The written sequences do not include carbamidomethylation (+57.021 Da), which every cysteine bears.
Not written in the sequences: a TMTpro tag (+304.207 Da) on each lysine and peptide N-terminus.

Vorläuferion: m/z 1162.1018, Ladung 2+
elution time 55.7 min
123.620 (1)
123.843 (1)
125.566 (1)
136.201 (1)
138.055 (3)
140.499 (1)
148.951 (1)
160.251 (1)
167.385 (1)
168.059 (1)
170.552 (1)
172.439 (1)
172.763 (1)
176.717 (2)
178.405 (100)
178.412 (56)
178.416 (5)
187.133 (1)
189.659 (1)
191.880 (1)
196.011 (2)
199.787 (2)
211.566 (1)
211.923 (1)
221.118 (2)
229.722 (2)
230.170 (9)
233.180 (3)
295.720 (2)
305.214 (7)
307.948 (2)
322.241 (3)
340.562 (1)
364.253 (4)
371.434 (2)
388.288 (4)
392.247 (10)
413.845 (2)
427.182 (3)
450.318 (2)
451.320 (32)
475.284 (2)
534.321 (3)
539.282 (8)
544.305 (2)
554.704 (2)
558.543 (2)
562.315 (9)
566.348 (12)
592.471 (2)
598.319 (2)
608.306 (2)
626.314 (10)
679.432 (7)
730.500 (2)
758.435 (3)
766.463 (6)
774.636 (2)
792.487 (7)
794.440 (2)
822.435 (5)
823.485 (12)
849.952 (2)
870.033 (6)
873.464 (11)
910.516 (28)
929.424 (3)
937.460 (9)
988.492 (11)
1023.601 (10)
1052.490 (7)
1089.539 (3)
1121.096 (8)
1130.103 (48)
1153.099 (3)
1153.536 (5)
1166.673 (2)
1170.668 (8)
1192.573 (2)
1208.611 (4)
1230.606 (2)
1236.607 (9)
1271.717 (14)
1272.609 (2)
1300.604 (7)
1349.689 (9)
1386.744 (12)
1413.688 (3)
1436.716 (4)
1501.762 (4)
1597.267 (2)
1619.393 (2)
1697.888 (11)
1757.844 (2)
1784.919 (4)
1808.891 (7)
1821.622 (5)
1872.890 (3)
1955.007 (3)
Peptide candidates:
#1 SM[+15.9949]SPVDDTFISGSLDK, probability 99%
PTMs: oxidation on M2
Precursor error: -0.9 ppm
Bonds covered: 14 of 15
Protein's organism: Homo sapiens
Measured neutral mass: 2322.189 Da
Cleavage: one end was not made by the enzyme
Residues whose order the peaks leave open: P4-V5
Peak identities: 305.214 cleaved tag | 364.253 a1 | 392.247 b1 | 427.182 internal-PVDD | 451.320 y1 | 475.284 b2-CH4SO | 539.282 b2 | 562.315 b3-CH4SO | 566.348 y2 | 598.319 a3 | 608.306 b3-H2O | 626.314 b3 | 679.432 y3 | 758.435 b5-CH4SO | 766.463 y4 | 794.440 a5 | 822.435 b5 | 823.485 y5 | 873.464 b6-CH4SO | 910.516 y6 | 937.460 b6 | 988.492 b7-CH4SO | 1023.601 y7 | 1052.490 b7 | 1089.539 b8-CH4SO | 1130.103 p-CH4SO++ | 1153.099 p-H2O++ | 1153.536 b8 | 1170.668 y8 | 1236.607 b9-CH4SO | 1271.717 y9 | 1272.609 a9 | 1300.604 b9 | 1349.689 b10-CH4SO | 1386.744 y10 | 1413.688 b10 | 1436.716 b11-CH4SO | 1501.762 y11 | 1697.888 y13 | 1757.844 b14 | 1784.919 y14 | 1808.891 b15-CH4SO | 1872.890 b15

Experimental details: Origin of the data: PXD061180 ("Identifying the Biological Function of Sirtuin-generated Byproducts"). The specimen is from Homo sapiens. HCT116 NP-40 lysates treated 30 min with 1 mM metabolite or water, heated 48-58 °C, soluble fraction pooled, SP3 trypsin/LysC digestion, TMTpro labelling, basic RP fractionation (12 fractions), nanoLC-MS/MS on Orbitrap Fusion Lumos, HCD MS2. The sample: strain: HCT116; material: cell lysate; extract: soluble fraction after 48-58 °C heat gradient; multiplexed treatments: water control, O-acetyl-ADP-ribose, ADP-ribose, nicotinamide, NAD, AMP (1 mM each). Digested with trypsin. The mass spectrometer used was Orbitrap Fusion Lumos, with HCD as the fragmentation method.